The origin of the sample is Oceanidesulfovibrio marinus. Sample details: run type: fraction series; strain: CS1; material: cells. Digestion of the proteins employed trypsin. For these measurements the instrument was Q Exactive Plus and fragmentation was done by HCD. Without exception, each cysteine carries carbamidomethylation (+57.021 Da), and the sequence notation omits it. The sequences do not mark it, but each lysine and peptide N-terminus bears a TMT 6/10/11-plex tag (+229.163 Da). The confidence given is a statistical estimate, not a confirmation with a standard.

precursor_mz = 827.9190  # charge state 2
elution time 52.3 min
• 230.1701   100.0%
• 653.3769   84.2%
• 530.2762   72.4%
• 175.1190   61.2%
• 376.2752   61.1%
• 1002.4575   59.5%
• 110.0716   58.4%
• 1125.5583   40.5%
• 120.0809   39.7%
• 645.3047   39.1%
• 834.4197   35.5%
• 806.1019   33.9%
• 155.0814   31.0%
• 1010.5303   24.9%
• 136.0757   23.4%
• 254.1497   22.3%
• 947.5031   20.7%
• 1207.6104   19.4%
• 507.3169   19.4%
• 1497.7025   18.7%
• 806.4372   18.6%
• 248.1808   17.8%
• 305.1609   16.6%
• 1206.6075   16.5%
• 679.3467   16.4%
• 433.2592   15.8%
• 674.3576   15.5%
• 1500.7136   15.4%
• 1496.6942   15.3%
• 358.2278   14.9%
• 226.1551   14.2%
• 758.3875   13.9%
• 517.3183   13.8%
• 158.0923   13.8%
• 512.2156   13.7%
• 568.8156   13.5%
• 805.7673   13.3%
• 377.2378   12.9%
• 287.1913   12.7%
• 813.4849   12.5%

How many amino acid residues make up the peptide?
It has 13 residues.

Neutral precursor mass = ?
1653.823 Da. Working: subtract the proton mass 1.00728 from the m/z, then multiply by 2.

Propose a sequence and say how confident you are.
GAGN[Deamidated]DIEDLFAFR (99%)

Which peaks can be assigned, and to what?
m/z 175.1190: y1 +R
m/z 653.3769: y5
m/z 1010.5303: y8 +IED
m/z 1125.5583: y9 +D
m/z 287.1913: b1 +G
m/z 358.2278: b2 +A
m/z 530.2762: b4 +GN[Deamidated]
m/z 645.3047: b5 +D
m/z 758.3875: b6 +I
m/z 1002.4575: b8 +ED
m/z 158.0923: y1-17
m/z 305.1609: y2-17
m/z 120.0809: imm. F
m/z 230.1701: whole tag

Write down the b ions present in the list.
b1, b2, b4, b5, b6 and b8.

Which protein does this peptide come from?
CoA protein activase (DQK91_20115, A0A6P1ZAP5), residues 649 to 661.

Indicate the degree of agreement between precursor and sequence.
Theory gives m/z 827.9173; the error is then +2.0 ppm.

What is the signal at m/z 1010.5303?
Assignment for m/z 1010.5303: y8, i.e. the last 8 residues (IEDLFAFR), charge 1+.